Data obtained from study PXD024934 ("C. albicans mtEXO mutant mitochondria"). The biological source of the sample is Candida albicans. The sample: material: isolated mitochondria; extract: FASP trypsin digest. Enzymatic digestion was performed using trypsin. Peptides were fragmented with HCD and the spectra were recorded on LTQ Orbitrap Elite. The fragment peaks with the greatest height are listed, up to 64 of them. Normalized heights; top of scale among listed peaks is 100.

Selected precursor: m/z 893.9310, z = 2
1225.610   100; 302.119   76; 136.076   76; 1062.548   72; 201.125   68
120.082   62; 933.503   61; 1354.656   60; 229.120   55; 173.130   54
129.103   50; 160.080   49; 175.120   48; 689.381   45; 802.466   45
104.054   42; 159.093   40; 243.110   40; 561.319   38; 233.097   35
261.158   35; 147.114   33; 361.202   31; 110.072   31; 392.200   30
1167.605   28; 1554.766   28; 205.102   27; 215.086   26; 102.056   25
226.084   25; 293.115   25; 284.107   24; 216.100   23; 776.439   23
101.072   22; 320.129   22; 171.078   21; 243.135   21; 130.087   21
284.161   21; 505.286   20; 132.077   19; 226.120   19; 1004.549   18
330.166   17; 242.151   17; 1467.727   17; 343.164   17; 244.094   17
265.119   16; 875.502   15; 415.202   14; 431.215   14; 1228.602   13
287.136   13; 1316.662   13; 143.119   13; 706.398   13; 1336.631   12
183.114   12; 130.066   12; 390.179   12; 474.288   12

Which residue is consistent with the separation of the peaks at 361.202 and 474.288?
The step is 113.086; leucine or isoleucine (L/I) has residue mass 113.084 and matches it.

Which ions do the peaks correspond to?
175.12 y1 +R
361.20 y2 +W
474.29 y3 +I
561.32 y4 +S
689.38 y5 +Q
802.47 y6 +L
933.50 y7 +M
1062.55 y8 +E
1225.61 y9 +Y
1354.66 y10 +E
1467.73 y11 +L
1554.77 y12 +S
233.10 b2 +MT
320.13 b3 +S
215.09 b2-H2O
302.12 b3-H2O
415.20 b4-H2O
205.10 a2
173.13 internal SL-CO
183.11 internal SL-H2O
201.13 internal SL
216.10 internal QS
242.15 internal LQ
243.14 internal LE
265.12 internal EY-CO
293.12 internal EY
330.17 internal SLE
431.22 internal TSLE
101.07 imm. Q
102.06 imm. E
104.05 imm. M
136.08 imm. Y
159.09 imm. W

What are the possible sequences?
MTSLEYEMLQSIWR (prob. 99%)
Probable second peptide in the scan: VENQFYEVASLLMNK, 2+, precursor 892.95. Ions: y1 147.11, b2 229.12, y2 261.16, b3 343.16, y3 392.20, y4 505.29, y7 776.44, y9 1004.55